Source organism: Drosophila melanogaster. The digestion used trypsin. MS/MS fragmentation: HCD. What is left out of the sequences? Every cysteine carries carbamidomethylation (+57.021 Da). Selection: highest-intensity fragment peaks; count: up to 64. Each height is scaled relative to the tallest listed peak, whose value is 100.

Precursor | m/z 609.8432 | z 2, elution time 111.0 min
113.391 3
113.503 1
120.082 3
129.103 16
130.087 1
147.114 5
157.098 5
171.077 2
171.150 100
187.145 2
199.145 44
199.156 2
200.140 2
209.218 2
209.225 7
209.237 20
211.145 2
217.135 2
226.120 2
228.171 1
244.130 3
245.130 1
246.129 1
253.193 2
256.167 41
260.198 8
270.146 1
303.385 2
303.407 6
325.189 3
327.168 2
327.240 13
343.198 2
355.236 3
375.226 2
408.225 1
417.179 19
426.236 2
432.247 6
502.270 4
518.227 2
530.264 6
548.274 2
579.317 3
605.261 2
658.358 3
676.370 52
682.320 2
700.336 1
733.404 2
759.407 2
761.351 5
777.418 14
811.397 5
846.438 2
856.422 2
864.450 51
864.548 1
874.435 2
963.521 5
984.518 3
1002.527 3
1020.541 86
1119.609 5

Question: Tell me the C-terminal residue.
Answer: K = lysine.

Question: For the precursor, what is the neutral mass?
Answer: The value is 1217.672 Da, the product of (m/z − 1.00728) and 2.

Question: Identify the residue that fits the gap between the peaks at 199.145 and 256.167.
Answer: Between the peaks lies a gap of 57.022, matching glycine (G), for which the residue mass is 57.021.

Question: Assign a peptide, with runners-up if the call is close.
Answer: VVGVSTPFGDIK
Confidence in the match: very high, 99%
Other contenders: none in contention

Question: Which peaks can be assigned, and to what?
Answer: immonium F (120.082), y(1)-H2O (129.103), y(1)-NH3 (130.087), y(1) (147.114), int. VG (157.098), a(2) (171.150), b(2) (199.145), int. PF-CO (217.135), int. GVS-H2O (226.120), a(3) (228.171), int. GVS (244.130), int. PF (245.130), b(3) (256.167), y(2) (260.198), a(4) (327.240), int. VGVS (343.198), b(4) (355.236), y(3) (375.226), int. PFGD (417.179), y(4) (432.247), int. PFGDI (530.264), y(5) (579.317), y(6)-H2O (658.358), y(6) (676.370), y(7)-H2O (759.407), y(7) (777.418), y(8)-H2O (846.438), y(8) (864.450), y(9) (963.521), y(10)-H2O (1002.527), y(10) (1020.541), y(11) (1119.609)

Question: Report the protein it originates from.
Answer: RE37361p (Sardh, Q8IGS5), residues 232 to 243 (other genes whose proteins hold it: 1).

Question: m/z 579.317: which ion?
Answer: The annotation at m/z 579.317 is y(5), which stands for the last 5 residues (FGDIK), charge 1+.